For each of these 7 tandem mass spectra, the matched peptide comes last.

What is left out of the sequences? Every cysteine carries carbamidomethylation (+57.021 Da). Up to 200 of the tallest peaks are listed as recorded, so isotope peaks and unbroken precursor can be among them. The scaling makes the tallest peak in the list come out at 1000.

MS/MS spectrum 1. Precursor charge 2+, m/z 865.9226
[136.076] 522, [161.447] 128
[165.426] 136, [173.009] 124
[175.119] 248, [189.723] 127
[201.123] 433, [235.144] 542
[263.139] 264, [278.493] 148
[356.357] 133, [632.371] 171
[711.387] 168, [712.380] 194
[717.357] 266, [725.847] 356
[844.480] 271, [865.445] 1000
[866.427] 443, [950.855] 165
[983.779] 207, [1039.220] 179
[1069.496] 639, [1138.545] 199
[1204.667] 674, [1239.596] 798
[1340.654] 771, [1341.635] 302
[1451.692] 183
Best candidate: YVQTGIENDEFFLR
Confidence: 90%
Peak identities: [(136.08, "imm Y"), (175.12, "y1"), (235.14, "a2"), (263.14, "b2"), (711.39, "y5"), (725.85, "y12-H2O²⁺"), (1069.50, "y8"), (1239.60, "y10"), (1340.65, "y11"), (1451.69, "y12-NH3")]

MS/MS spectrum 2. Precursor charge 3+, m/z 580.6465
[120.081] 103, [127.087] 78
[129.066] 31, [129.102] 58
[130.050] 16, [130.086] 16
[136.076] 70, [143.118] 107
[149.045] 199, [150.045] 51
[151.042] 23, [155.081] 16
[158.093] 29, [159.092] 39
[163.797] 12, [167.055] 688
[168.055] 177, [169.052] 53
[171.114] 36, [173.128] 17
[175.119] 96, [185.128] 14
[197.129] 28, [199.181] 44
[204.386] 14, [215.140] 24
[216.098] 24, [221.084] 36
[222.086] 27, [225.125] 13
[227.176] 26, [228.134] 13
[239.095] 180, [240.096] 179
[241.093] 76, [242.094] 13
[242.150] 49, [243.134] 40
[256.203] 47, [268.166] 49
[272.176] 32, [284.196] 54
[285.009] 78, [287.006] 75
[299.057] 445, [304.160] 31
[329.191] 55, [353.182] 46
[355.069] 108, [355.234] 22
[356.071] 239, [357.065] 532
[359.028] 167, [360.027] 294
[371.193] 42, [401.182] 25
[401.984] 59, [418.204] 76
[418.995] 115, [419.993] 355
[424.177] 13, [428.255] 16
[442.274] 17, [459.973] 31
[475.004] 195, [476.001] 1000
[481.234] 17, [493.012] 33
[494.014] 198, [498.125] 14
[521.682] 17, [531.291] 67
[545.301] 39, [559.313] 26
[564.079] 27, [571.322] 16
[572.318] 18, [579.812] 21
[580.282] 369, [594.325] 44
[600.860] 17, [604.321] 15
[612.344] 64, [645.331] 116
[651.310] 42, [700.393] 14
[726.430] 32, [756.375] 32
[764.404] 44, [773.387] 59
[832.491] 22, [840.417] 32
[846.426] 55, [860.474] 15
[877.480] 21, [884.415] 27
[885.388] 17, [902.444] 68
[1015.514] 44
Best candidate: EQLQILLEQNINER
Confidence: 85%
Close rivals: ELQQILLEQNINER - 5%
Peak identities under the best match: [(158.09, "y1-NH3"), (175.12, "y1"), (304.16, "y2"), (353.18, "b3-H2O"), (371.19, "b3"), (401.18, "y3-NH3"), (418.20, "y3"), (481.23, "b4-H2O"), (531.29, "y4"), (594.33, "b5-H2O"), (612.34, "b5"), (645.33, "y5"), (756.38, "y6-NH3"), (773.39, "y6"), (884.42, "y7-H2O"), (902.44, "y7"), (1015.51, "y8")]

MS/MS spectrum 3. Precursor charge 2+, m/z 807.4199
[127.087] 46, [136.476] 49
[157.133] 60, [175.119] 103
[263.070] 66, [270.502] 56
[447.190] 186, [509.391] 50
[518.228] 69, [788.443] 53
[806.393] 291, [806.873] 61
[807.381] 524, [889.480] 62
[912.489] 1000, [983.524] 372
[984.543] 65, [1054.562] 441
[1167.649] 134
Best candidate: LADM[Oxidation]LAAPNAEQVVR
Confidence: 90%
Peak identities: [(157.13, "a2"), (175.12, "y1"), (263.07, "int. DM[Oxidation]"), (447.19, "b4"), (912.49, "y8"), (983.52, "y9"), (1054.56, "y10"), (1167.65, "y11")]

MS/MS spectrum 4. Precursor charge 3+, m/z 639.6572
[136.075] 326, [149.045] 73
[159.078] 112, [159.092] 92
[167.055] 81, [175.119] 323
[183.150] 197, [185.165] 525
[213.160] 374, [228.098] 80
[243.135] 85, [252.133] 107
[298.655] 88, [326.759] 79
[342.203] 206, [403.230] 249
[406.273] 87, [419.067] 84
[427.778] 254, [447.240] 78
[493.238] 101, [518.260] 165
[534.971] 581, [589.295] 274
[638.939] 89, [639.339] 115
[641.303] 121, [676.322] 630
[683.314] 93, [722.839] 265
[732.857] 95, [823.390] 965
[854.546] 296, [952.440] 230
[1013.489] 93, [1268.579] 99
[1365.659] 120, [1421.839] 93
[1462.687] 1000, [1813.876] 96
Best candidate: VIELPPGSATEFSADIDR
Confidence: 99%
Peak identities: [(159.08, "int. SA"), (175.12, "y1"), (185.17, "a2"), (213.16, "b2"), (243.14, "int. IE"), (252.13, "int. PPG"), (342.20, "b3"), (403.23, "y3"), (518.26, "y4"), (589.30, "y5"), (676.32, "y6"), (683.31, "y13²⁺"), (722.84, "y14-H2O²⁺"), (823.39, "y7"), (952.44, "y8"), (1268.58, "y12"), (1462.69, "y14")]

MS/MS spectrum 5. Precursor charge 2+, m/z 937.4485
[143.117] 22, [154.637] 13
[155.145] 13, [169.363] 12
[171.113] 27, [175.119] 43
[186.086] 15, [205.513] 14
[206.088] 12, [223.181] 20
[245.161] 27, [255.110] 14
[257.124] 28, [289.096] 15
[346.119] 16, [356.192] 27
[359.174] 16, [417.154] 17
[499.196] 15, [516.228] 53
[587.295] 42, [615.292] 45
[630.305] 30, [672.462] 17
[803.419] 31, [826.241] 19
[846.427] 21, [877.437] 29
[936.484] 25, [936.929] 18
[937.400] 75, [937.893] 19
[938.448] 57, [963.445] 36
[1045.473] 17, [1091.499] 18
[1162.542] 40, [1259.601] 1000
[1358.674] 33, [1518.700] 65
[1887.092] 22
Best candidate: VAGQCVPAQCSDLELAR
Confidence: 99%
Peak identities: [(143.12, "a2"), (171.11, "b2"), (175.12, "y1"), (186.09, "int. GQ"), (257.12, "int. AGQ"), (289.10, "int. QC"), (346.12, "int. GQC"), (356.19, "b4"), (417.15, "int. AGQC"), (499.20, "b5-NH3"), (516.23, "b5"), (587.30, "a6"), (615.29, "b6"), (630.31, "y11²⁺"), (803.42, "y7"), (963.45, "y8"), (1091.50, "y9"), (1162.54, "y10"), (1259.60, "y11"), (1358.67, "y12"), (1518.70, "y13")]

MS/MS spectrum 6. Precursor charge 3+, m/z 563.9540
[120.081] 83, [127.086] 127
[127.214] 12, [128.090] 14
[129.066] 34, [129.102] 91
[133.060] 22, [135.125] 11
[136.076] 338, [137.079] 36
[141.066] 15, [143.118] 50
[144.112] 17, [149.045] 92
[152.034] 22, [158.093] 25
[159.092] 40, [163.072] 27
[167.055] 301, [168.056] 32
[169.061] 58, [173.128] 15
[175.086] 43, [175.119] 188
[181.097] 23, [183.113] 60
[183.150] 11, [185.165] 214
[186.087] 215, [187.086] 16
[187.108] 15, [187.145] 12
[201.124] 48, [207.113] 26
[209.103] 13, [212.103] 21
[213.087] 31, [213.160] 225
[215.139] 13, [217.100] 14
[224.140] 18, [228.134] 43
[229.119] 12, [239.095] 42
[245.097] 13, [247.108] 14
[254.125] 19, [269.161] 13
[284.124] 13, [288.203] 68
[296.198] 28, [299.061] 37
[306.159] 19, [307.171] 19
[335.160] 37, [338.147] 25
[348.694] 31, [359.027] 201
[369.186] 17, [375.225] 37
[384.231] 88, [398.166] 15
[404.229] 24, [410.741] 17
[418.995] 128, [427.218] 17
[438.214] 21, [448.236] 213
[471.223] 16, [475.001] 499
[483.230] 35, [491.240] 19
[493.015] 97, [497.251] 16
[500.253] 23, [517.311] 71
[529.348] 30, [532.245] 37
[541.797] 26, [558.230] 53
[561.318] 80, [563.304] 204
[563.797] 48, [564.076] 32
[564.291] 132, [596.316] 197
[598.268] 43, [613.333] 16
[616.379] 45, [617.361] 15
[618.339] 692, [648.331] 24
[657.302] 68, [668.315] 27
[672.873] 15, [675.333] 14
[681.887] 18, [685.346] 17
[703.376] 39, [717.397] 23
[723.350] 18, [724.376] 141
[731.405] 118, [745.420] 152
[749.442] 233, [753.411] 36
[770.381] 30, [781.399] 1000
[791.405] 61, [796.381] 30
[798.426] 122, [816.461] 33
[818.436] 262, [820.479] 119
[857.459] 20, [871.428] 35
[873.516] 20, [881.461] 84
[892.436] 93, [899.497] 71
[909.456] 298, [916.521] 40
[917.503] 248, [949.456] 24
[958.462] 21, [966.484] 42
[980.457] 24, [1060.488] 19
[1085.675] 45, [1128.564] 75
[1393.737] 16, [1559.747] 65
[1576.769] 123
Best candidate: LNRPDQGQYGICLR
Confidence: 99%
Peak identities: [(136.08, "imm Y"), (137.08, "imm Y 13C"), (158.09, "y1-NH3"), (175.12, "y1"), (228.13, "b2"), (288.20, "y2"), (369.19, "int. RPD"), (398.17, "int. PDQG"), (448.24, "y3"), (483.23, "int. NRPD"), (497.25, "int. RPDQ"), (561.32, "y4"), (596.32, "b5"), (618.34, "y5"), (723.35, "y12-NH3²⁺"), (724.38, "b6"), (781.40, "b7"), (881.46, "a8"), (892.44, "b8-NH3"), (909.46, "b8"), (949.46, "y8-NH3"), (966.48, "y8"), (1559.75, "y13-NH3"), (1576.77, "y13")]

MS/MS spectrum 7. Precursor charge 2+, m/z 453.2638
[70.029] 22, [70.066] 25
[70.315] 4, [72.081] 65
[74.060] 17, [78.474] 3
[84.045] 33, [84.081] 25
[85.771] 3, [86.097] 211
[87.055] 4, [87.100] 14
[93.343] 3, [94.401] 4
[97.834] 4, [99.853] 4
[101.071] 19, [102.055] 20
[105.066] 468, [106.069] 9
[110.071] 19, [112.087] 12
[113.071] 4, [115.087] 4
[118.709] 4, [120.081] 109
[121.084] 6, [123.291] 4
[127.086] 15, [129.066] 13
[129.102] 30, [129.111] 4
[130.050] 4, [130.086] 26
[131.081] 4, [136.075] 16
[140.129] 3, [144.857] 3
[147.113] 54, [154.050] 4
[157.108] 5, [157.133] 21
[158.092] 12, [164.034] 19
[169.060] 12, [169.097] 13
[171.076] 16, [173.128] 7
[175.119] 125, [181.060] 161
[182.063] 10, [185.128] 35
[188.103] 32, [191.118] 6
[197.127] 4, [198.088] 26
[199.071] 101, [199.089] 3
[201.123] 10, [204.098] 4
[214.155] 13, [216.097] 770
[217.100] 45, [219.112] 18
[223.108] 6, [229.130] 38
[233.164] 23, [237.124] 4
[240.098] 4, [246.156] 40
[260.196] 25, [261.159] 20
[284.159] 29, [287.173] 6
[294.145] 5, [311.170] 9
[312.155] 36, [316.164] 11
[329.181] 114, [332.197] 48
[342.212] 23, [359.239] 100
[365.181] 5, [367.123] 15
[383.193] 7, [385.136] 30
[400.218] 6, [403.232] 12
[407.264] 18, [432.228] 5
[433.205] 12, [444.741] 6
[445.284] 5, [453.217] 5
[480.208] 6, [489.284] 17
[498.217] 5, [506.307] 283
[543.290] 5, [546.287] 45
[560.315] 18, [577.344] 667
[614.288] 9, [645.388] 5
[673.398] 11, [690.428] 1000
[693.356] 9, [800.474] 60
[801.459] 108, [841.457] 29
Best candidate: SQLAFLAR
Confidence: 99%
Peak identities: [(84.05, "imm Q-NH3"), (86.10, "imm L/I"), (87.10, "imm L/I 13C"), (101.07, "imm Q"), (112.09, "imm R-NH3"), (120.08, "imm F"), (121.08, "imm F 13C"), (157.11, "y1-H2O"), (157.13, "int. LA-CO"), (158.09, "y1-NH3"), (175.12, "y1"), (185.13, "int. LA"), (188.10, "a2"), (191.12, "int. AF-CO"), (198.09, "b2-H2O"), (199.07, "b2-NH3"), (199.09, "b2-H2O 13C"), (216.10, "b2"), (217.10, "b2 13C"), (219.11, "int. AF"), (229.13, "y2-NH3"), (233.16, "int. FL-CO"), (246.16, "y2"), (261.16, "int. FL"), (311.17, "b3-H2O"), (312.16, "b3-NH3"), (329.18, "b3"), (332.20, "int. LAF"), (342.21, "y3-NH3"), (359.24, "y3"), (383.19, "b4-NH3"), (400.22, "b4"), (403.23, "int. AFLA"), (489.28, "y4-NH3"), (506.31, "y4"), (560.32, "y5-NH3"), (577.34, "y5"), (673.40, "y6-NH3"), (690.43, "y6"), (801.46, "y7-NH3")]

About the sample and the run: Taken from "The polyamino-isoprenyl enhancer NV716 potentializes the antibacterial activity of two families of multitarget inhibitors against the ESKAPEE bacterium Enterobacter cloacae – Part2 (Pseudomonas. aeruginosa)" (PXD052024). This one is from Pseudomonas aeruginosa BWHPSA046. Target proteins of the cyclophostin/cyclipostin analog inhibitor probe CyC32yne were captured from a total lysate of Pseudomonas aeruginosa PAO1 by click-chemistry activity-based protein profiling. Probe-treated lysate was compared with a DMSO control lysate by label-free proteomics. Lysate (1 mg/mL) incubated with CyC32yne 200 µM or DMSO overnight; click reaction with desthiobiotin-PEG3-azide; acetone precipitation; streptavidin enrichment; in-gel trypsin digestion; nanoLC-MS/MS on Q Exactive Plus (HCD). Digest: trypsin. The experiment used Q Exactive Plus as its mass spectrometer. Multiply charged fragments may be listed at their singly charged m/z, since the data were charge-deconvoluted.